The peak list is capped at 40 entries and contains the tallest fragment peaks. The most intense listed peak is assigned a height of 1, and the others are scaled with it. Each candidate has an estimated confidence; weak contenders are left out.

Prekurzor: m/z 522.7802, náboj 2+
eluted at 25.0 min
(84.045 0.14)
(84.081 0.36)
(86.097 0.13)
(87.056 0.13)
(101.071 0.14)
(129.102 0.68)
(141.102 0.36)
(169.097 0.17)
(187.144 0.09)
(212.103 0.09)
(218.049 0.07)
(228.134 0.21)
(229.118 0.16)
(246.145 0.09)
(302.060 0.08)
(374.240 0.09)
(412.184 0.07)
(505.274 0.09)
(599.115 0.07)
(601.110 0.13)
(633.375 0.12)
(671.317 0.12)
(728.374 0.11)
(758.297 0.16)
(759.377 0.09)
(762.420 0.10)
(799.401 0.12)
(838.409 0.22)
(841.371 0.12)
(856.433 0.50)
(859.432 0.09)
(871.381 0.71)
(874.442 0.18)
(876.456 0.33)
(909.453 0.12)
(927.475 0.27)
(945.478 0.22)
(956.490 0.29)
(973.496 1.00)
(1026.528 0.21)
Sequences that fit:
* APNEKMKQV, 99%
Formula: C44H77N13O14S
Matched intensity: 57%
Cleavages seen: 8 of 8
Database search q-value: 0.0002
Protein match: Cilia- and flagella-associated protein 298 (CFAP298, P57076)
Residues: 103-111
Residues the ladder does not order: none
Ions assigned:
84.045 immonium E-H2O
84.081 immonium K-NH3
87.056 immonium N
101.071 immonium Q
141.102 a2
169.097 b2
212.103 internal PN
228.134 y2-H2O
229.118 y2-NH3
246.145 y2
374.240 y3
412.184 b4
505.274 y4
633.375 y5
671.317 b6
728.374 internal PNEKMK
762.420 y6
799.401 b7
859.432 y7-NH3
876.456 y7
909.453 b8-H2O
927.475 b8
956.490 y8-NH3
973.496 y8

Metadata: Taxonomy: Homo sapiens. Sample details: extract: MHC class I immunoprecipitated peptides. The experiment did not involve protease digestion of the sample. MS instrument: orbitrap.